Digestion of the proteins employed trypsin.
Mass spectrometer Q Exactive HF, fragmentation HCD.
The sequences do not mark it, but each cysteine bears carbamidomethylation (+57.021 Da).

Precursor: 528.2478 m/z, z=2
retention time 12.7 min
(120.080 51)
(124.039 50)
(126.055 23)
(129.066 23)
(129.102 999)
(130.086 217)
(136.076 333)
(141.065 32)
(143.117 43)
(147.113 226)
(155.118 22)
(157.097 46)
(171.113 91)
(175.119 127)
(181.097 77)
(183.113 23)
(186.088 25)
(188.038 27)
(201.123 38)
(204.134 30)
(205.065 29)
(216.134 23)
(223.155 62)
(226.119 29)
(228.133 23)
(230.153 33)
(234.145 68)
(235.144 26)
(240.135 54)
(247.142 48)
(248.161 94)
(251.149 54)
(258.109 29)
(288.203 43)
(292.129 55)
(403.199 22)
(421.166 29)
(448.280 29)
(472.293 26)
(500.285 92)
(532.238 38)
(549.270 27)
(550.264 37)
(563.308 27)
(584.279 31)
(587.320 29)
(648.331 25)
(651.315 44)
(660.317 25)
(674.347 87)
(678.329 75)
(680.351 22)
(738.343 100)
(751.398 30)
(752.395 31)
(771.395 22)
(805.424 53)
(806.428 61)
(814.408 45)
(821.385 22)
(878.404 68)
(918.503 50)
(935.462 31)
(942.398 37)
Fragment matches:
| m/z | ion |
|---|---|
| 175.12 | y1 +R |
| 550.26 | y4 +EM[+15.9949]V |
| 651.32 | y5 +T |
| 738.34 | y6 +S |
| 942.40 | y8 +GM[+15.9949] |
| 171.11 | b2 +LG |
| 674.35 | y6-CH4SO |
| 821.39 | y7-CH4SO |
| 878.40 | y8-CH4SO |
| 143.12 | a2 |
Top candidate: LGM[+15.9949]STEM[+15.9949]VR (prob. 90%)
PTMs: oxidation on M3 and oxidation on M7
Precursor error: +2.2 ppm
Matched intensity: 15%
Bonds covered: 6 of 8
Neutral mass: 1054.481 Da
Stretches of unproven order: E6-V8